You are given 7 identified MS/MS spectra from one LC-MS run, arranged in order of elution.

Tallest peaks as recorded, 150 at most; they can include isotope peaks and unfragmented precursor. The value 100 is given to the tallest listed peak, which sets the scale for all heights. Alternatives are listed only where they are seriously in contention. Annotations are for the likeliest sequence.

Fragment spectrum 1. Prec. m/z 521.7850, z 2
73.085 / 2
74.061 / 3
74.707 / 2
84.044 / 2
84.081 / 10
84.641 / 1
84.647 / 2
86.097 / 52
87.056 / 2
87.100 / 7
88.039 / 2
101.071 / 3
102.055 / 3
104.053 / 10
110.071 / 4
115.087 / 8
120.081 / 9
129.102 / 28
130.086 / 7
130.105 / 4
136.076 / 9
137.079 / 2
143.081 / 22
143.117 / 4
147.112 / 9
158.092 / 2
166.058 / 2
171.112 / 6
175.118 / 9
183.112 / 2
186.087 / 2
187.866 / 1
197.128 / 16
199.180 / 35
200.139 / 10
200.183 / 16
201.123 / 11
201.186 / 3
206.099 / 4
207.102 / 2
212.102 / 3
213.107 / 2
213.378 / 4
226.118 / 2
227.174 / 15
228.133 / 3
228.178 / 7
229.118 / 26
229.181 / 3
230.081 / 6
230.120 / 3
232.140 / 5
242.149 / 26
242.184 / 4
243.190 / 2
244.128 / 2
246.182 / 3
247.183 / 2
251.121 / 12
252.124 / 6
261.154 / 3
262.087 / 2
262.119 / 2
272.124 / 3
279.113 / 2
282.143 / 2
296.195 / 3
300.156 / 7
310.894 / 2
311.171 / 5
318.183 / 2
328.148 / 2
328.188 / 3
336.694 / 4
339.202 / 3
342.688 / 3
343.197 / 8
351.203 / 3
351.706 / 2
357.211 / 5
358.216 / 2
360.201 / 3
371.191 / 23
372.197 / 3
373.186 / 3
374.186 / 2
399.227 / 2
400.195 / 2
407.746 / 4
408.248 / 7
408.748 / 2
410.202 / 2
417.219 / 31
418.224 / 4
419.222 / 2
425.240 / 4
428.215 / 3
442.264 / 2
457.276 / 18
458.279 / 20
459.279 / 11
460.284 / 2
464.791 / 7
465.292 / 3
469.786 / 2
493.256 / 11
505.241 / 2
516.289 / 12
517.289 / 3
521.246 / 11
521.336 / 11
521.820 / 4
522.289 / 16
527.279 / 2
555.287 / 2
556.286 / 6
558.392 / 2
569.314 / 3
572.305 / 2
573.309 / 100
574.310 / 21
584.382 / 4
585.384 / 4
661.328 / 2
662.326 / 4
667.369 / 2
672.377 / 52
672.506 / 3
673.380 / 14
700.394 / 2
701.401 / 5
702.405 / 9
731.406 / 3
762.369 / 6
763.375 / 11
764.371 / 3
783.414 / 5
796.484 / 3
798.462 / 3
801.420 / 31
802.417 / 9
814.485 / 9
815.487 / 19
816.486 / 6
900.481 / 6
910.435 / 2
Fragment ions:
- y1 +R, 175.118
- y2 +G, 232.140
- y3 +Q, 360.201
- y4 +G, 417.219
- y5 +V, 516.289
- y6 +G, 573.309
- y7 +V, 672.377
- y7(2+), 336.694
- y8 +E, 801.420
- y9 +V, 900.481
- b2 +AA, 143.081
- b3 +V, 242.149
- b4 +E, 371.191
- b6 +VG, 527.279
- y1-NH3, 158.092
- y4-NH3, 400.195
- y6-NH3, 556.286
- y8-H2O, 783.414
- a2, 115.087
- a4, 343.197
- AVE-H2O internal, 282.143
- AVE internal, 300.156
- VEV internal, 328.188
- imm(E-H2O), 84.044
- imm(Q), 101.071
- imm(E), 102.055
- b4 iso1, 372.197
- y4 iso1, 418.224
- y5 iso1, 517.289
- y6 iso1, 574.310
- y7 iso1, 673.380
- y8 iso1, 802.417
Best candidate: AAVEVGVGQGR
Probability correct: 99%
Molecular formula: C43H75N15O15
Calculated monoisotopic mass: 1041.5567 Da
Intensity explained: 38%
Measured neutral mass: 1041.555 Da

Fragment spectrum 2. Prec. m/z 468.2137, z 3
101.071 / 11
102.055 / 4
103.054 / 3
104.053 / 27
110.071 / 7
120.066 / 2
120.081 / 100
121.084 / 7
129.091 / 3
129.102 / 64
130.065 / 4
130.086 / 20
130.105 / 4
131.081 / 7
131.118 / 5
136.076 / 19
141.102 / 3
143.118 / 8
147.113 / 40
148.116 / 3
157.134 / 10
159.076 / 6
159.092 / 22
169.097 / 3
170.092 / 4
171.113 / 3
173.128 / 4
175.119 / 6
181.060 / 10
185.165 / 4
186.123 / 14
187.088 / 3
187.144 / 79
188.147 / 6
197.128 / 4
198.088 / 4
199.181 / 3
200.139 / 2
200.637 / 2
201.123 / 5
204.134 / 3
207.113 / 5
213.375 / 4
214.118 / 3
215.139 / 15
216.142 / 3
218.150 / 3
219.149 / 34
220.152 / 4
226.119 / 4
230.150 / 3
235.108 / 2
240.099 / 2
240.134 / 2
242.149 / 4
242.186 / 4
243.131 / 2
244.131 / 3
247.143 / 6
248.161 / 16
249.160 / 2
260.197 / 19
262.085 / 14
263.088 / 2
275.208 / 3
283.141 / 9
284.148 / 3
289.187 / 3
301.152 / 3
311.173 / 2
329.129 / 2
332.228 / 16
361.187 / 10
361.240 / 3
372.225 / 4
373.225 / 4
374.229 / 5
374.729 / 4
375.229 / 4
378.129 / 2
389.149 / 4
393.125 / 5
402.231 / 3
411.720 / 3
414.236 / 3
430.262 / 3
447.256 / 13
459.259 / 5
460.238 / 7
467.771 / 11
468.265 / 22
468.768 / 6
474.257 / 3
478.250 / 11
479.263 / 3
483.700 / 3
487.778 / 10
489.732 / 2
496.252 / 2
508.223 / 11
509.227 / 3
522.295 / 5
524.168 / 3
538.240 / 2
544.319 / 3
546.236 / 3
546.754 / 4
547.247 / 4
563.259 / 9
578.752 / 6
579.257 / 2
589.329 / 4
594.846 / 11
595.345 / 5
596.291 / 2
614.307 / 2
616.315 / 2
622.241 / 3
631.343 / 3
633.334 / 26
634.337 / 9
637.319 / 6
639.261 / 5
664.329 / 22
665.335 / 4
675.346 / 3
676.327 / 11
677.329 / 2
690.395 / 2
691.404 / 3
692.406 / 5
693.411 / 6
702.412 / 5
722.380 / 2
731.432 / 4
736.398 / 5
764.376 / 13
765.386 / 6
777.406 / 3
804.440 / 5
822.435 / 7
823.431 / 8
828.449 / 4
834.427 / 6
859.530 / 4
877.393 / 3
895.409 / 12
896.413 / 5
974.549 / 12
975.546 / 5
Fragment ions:
- y1 +K, 147.113
- y2 +K, 275.208
- y3 +G, 332.228
- y4 +D, 447.256
- y5 +W, 633.334
- y6 +M, 764.376
- y7 +M, 895.409
- y9(2+) +NM(+15.99), 578.752
- b2 +FV, 247.143
- b3 +N, 361.187
- b4 +M(+15.99), 508.223
- b5 +M, 639.261
- y1-H2O, 129.102
- y1-NH3, 130.086
- y5-NH3, 616.315
- y9-CH4SO(2+), 546.754
- b5-NH3, 622.241
- a2, 219.149
- DGK internal, 301.152
- NM(+15.99)M internal, 393.125
- NM(+15.99)MM internal, 524.168
- imm(M), 104.053
- imm(F), 120.081
- imm(W), 159.092
- imm(F) iso1, 121.084
- y1-H2O iso1, 130.105
- y1 iso1, 148.116
- a2 iso1, 220.152
- b4 iso1, 509.227
- y9(2+) iso1, 579.257
- y5 iso1, 634.337
- y6 iso1, 765.386
- y7 iso1, 896.413
Best candidate: FVNM(+15.99)MMWDGKK
Probability correct: 98%
Molecular formula: C62H95N15O16S3
Calculated monoisotopic mass: 1401.6243 Da
Intensity explained: 41%
Measured neutral mass: 1401.619 Da

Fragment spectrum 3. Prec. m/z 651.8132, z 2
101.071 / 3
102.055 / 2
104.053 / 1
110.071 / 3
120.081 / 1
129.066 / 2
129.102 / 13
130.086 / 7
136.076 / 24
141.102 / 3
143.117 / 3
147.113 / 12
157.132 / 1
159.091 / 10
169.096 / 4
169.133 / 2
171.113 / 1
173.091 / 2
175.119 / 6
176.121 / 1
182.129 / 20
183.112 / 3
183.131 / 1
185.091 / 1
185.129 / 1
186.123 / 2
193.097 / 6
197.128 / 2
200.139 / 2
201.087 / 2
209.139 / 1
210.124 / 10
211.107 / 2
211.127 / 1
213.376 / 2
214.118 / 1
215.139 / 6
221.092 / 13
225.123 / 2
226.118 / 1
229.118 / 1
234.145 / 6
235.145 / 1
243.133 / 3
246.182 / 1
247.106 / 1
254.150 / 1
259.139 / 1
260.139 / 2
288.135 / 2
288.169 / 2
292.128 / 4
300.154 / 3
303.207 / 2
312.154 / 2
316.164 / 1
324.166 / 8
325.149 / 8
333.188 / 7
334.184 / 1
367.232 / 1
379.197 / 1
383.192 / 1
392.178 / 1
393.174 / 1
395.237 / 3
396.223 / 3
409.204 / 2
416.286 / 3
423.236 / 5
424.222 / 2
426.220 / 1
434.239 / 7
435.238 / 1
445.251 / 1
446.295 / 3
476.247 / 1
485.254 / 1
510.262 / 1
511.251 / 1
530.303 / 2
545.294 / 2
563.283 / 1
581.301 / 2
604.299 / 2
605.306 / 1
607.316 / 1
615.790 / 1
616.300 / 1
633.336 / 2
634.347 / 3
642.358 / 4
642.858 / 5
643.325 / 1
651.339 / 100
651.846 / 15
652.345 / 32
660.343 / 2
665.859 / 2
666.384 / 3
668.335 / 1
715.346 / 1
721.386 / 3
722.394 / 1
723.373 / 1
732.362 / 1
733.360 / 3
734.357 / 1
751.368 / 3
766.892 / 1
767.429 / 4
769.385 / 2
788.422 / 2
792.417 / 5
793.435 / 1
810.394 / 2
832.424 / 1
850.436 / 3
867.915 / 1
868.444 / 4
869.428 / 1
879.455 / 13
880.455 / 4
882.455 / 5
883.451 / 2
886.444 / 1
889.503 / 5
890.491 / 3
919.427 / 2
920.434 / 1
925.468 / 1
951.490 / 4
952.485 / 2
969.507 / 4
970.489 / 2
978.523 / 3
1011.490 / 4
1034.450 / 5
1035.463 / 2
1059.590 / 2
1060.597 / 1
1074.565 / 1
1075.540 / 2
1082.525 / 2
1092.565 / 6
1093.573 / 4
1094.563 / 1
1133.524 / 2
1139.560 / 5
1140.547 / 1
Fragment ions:
- y1 +K, 147.113
- y2 +S, 234.145
- y4 +LV, 446.295
- y6 +GY, 666.384
- y7 +T, 767.429
- y8 +D, 882.455
- y9 +E, 1011.490
- y10 +A, 1082.525
- y11 +G, 1139.560
- b2 +YG, 221.092
- b3 +A, 292.128
- y1-H2O, 129.102
- y1-NH3, 130.086
- a2, 193.097
- imm(E), 102.055
- imm(Y), 136.076
- y8 iso1, 883.451
Best candidate: YGAEDTGYLVSK
Probability correct: 99%
Molecular formula: C58H87N13O21
Calculated monoisotopic mass: 1301.6139 Da
Intensity explained: 19%
Measured neutral mass: 1301.612 Da

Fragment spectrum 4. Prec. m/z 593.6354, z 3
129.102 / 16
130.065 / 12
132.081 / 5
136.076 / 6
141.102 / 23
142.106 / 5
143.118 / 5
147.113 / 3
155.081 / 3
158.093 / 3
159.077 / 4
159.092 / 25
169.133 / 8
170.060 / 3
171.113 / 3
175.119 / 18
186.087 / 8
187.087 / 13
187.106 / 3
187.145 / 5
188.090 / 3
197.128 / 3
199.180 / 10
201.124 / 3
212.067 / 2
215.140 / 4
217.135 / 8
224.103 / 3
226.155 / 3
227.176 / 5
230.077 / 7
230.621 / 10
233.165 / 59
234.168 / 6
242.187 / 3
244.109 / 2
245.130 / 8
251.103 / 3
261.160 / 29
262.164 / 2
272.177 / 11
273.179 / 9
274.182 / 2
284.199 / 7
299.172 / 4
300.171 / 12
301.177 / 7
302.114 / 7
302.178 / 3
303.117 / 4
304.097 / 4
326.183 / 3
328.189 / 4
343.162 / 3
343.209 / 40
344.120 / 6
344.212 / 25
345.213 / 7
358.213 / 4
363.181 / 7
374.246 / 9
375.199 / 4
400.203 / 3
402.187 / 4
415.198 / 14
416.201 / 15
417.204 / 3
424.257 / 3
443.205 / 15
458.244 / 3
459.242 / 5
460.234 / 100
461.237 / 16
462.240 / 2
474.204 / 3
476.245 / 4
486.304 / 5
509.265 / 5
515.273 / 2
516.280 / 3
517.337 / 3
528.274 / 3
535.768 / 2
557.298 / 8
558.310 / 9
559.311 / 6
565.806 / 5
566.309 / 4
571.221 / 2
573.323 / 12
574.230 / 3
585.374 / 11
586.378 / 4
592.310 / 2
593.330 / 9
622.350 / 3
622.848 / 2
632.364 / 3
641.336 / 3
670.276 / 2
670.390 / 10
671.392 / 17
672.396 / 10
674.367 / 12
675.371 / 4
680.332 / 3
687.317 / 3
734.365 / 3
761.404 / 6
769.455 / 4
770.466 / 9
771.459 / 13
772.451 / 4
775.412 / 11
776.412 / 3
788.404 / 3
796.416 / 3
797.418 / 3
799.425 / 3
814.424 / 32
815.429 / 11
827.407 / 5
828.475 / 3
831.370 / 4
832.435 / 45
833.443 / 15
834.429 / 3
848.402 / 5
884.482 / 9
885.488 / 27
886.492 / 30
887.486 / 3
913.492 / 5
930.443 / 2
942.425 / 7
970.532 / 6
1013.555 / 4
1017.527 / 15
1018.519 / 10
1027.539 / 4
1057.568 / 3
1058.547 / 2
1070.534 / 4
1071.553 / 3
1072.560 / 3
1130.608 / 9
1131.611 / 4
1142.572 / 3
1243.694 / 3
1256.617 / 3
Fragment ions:
- y1 +R, 175.119
- y3 +GM, 363.181
- y4 +P, 460.234
- y4(2+), 230.621
- y5 +I, 573.323
- y6 +T, 674.367
- y7 +T, 775.412
- y8 +G, 832.435
- b2 +FI, 261.160
- b3 +L, 374.246
- b7, 848.402
- y1-NH3, 158.093
- y4-NH3, 443.205
- y8-H2O, 814.424
- y9-H2O, 913.492
- y10-H2O, 1027.539
- y11-H2O, 1142.572
- y12-H2O, 1256.617
- b7-NH3, 831.370
- b8-NH3, 930.443
- a2, 233.165
- NDN internal, 344.120
- LMND internal, 474.204
- a2 iso1, 234.168
- b2 iso1, 262.164
- y4 iso1, 461.237
- y4 iso2, 462.240
- y6 iso1, 675.371
- y7 iso1, 776.412
- y8-H2O iso1, 815.429
- y8 iso1, 833.443
Best candidate: FILMNDNVGTTIPGMR
Probability correct: 99%
Molecular formula: C77H127N21O23S2
Calculated monoisotopic mass: 1777.8855 Da
Intensity explained: 37%
Measured neutral mass: 1777.884 Da
Probable second peptide in the scan: KPFIVWGQGIILGQAEDELKK [z=4] - y1 147.113, b2 226.155, y4 517.337, b5 585.374, y5 632.364, y6 761.404, b6 771.459, b7 828.475, b9 1013.555, y9 1017.527, y10 1130.608, y11 1243.694

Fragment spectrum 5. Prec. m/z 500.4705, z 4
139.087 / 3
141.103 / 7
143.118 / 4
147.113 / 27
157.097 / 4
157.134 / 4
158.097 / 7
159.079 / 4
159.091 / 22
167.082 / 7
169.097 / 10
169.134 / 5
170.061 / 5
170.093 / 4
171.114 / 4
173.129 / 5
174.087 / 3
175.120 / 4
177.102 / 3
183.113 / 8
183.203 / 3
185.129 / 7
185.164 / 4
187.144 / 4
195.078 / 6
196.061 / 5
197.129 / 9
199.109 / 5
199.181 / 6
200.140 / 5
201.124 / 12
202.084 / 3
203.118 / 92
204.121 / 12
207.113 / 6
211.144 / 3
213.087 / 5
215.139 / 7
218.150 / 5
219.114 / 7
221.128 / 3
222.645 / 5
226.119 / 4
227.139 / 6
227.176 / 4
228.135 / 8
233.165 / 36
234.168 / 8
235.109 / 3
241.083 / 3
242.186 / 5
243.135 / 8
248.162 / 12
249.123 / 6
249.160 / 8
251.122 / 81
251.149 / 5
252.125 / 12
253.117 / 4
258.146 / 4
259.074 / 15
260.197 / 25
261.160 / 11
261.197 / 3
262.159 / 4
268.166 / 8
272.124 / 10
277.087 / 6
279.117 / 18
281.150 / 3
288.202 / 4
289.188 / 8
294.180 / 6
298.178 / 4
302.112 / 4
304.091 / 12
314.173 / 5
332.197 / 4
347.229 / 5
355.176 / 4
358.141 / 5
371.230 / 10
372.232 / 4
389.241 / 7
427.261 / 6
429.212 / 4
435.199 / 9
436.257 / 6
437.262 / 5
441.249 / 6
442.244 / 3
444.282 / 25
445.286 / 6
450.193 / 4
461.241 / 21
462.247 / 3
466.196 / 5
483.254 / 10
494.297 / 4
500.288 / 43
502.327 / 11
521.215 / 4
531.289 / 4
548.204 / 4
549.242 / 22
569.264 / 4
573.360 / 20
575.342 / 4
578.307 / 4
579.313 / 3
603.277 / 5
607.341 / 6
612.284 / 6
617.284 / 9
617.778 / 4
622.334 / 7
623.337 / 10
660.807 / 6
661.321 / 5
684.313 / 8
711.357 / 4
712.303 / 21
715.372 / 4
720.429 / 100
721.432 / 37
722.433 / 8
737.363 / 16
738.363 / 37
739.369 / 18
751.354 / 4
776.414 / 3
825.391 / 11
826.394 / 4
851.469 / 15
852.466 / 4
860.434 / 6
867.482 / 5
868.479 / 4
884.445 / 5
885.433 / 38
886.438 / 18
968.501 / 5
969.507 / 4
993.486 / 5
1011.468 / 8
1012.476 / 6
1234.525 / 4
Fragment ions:
- y1 +K, 147.113
- y2 +F, 294.180
- y3 +F, 441.249
- y3(2+), 221.128
- y4 +H, 578.307
- y5 +H, 715.372
- y7 +MF, 993.486
- y9(2+) +TE, 612.284
- y10(2+) +P, 660.807
- b2 +EM(+15.99), 277.087
- b5 +VGD, 548.204
- y9-H2O(2+), 603.277
- b2-CH4SO, 213.087
- b2-H2O, 259.074
- b3-H2O, 358.141
- y4 iso1, 579.313
Best candidate: EM(+15.99)VGDMPTEMFHHFFK
Probability correct: 90%
Molecular formula: C90H127N21O25S3
Calculated monoisotopic mass: 1997.8474 Da
Intensity explained: 8%
Measured neutral mass: 1997.853 Da
Probable second peptide in the scan: FMFAIELK [z=2] - y2 260.197, b2 279.117, y3 389.241, y5 573.360, y6 720.429, y7 851.469

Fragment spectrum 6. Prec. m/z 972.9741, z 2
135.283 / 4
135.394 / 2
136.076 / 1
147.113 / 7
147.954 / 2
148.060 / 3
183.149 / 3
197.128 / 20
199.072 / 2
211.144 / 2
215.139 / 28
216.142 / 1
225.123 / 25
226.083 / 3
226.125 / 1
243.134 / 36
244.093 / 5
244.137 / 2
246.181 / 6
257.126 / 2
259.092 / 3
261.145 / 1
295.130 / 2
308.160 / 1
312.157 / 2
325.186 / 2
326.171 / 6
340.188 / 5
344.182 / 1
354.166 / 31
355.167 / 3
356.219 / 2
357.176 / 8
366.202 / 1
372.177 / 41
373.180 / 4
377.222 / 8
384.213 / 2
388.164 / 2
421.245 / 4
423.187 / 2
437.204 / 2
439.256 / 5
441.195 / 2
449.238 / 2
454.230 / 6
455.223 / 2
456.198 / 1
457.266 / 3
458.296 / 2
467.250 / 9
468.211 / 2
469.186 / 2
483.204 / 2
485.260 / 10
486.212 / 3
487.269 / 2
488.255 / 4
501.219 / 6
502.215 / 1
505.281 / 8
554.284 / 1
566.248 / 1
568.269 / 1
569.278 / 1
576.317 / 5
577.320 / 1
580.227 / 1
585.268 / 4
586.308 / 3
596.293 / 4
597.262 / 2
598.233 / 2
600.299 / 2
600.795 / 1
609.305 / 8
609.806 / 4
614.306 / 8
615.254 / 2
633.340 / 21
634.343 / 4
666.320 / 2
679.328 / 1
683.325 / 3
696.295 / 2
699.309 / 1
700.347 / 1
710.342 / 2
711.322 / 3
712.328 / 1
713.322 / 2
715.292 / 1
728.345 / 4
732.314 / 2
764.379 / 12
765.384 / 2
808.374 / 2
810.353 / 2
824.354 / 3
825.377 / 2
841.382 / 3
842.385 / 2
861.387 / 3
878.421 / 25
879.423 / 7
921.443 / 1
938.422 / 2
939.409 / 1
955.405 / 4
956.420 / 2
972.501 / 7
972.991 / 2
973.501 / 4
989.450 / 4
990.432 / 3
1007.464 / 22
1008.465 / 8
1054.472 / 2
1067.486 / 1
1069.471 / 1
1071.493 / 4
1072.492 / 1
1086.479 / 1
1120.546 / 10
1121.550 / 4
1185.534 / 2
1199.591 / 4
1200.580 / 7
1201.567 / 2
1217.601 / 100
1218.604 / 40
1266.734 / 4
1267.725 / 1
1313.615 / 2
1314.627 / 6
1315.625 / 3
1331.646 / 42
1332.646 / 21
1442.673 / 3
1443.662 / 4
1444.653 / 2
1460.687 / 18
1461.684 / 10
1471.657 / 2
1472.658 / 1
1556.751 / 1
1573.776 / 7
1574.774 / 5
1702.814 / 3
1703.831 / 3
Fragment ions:
- y1 +K, 147.113
- y2 +V, 246.181
- y3 +M, 377.222
- y4 +Q, 505.281
- y5 +A, 576.317
- y6 +G, 633.340
- y7 +M, 764.379
- y8 +N, 878.421
- y9 +E, 1007.464
- y10 +L, 1120.546
- y11 +P, 1217.601
- y11(2+), 609.305
- y12 +N, 1331.646
- y12(2+), 666.320
- y13 +E, 1460.687
- y14 +L, 1573.776
- y15 +E, 1702.814
- b2 +EI, 243.134
- b3 +E, 372.177
- b4 +L, 485.260
- b5 +E, 614.306
- b6 +N, 728.345
- y4-H2O, 487.269
- y4-NH3, 488.255
- y9-H2O, 989.450
- y9-NH3, 990.432
- y11-H2O, 1199.591
- y11-NH3, 1200.580
- y11-H2O(2+), 600.299
- y12-NH3, 1314.627
- y13-H2O, 1442.673
- y13-NH3, 1443.662
- y14-NH3, 1556.751
- b2-H2O, 225.123
- b3-H2O, 354.166
- b4-H2O, 467.250
- b5-H2O, 596.293
- b6-H2O, 710.342
- b6-NH3, 711.322
- b7-NH3, 808.374
- a2, 215.139
- a3, 344.182
- a4, 457.266
- a5, 586.308
- a6, 700.347
- PL-CO internal, 183.149
- PL internal, 211.144
- EN-H2O internal, 226.083
- EN internal, 244.093
- GAQ internal, 257.126
- NPL internal, 325.186
- PLE internal, 340.188
- IEL internal, 356.219
- LEN internal, 357.176
- MGAQ internal, 388.164
- LENP internal, 454.230
- PLENM internal, 585.268
- a2 iso1, 216.142
- b2-H2O iso1, 226.125
- b2 iso1, 244.137
- b3-H2O iso1, 355.167
- b3 iso1, 373.180
- y5 iso1, 577.320
- y11(2+) iso1, 609.806
- y6 iso1, 634.343
- b6-NH3 iso1, 712.328
- y7 iso1, 765.384
- y8 iso1, 879.423
- y9 iso1, 1008.465
- y10 iso1, 1121.550
- y11 iso1, 1218.604
- y12-NH3 iso1, 1315.625
- y12 iso1, 1332.646
- y13 iso1, 1461.684
- y14 iso1, 1574.774
- y15 iso1, 1703.831
Best candidate: EIELENPLENMGAQMVK
Probability correct: 99%
Molecular formula: C82H137N21O29S2
Calculated monoisotopic mass: 1943.9332 Da
Intensity explained: 80%
Measured neutral mass: 1943.934 Da

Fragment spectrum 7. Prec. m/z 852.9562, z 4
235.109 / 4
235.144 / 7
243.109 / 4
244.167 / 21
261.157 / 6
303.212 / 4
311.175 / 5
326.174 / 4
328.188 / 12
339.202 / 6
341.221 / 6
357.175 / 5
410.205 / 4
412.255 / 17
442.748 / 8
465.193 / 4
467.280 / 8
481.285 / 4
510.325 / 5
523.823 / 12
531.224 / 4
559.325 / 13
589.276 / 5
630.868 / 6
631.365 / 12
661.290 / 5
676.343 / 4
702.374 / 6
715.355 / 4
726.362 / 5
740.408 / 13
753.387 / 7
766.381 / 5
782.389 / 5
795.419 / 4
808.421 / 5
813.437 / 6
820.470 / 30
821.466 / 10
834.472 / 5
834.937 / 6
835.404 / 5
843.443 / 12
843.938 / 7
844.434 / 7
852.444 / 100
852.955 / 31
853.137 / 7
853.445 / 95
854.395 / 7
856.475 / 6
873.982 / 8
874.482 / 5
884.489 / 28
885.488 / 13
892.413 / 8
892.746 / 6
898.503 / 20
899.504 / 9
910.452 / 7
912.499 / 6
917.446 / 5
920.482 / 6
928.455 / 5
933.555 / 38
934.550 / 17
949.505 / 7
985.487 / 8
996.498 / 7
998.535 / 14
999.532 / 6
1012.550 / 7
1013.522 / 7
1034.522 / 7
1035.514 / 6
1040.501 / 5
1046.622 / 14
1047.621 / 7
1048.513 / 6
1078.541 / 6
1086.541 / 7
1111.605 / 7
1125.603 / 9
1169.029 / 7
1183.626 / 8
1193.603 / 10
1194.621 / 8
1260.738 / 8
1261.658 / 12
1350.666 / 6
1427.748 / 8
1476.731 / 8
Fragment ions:
- y2 +PK, 244.167
- y4 +PA, 412.255
- y5 +F, 559.325
- y8 +PVE, 884.489
- y8(2+), 442.748
- y9 +N, 998.535
- y10 +L, 1111.605
- b8, 820.470
- b9 +I, 933.555
- b9(2+), 467.280
- b10(2+) +L, 523.823
- b12 +VD, 1260.738
- b12(2+), 630.868
- prec(4+), 852.955
- GNA internal, 243.109
- NPV internal, 311.175
- PVE internal, 326.174
- LVD internal, 328.188
- b8 iso1, 821.466
- y8 iso1, 885.488
- b9 iso1, 934.550
- y9 iso1, 999.532
Best candidate: IAQAHSLVILVDM(+15.99)IGNAAYTEALNPVEFPAPK
Probability correct: 90%
Molecular formula: C155H246N38O46S
Calculated monoisotopic mass: 3407.7799 Da
Intensity explained: 32%
Measured neutral mass: 3407.796 Da

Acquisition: Sampled organism(s): Maribacter sp. MAR_2009_72. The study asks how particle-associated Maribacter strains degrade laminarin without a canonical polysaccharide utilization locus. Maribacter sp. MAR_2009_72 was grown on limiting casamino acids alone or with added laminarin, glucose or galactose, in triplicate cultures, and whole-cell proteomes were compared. Digest: trypsin. Instrument used: Q Exactive HF. Fragmentation used: HCD.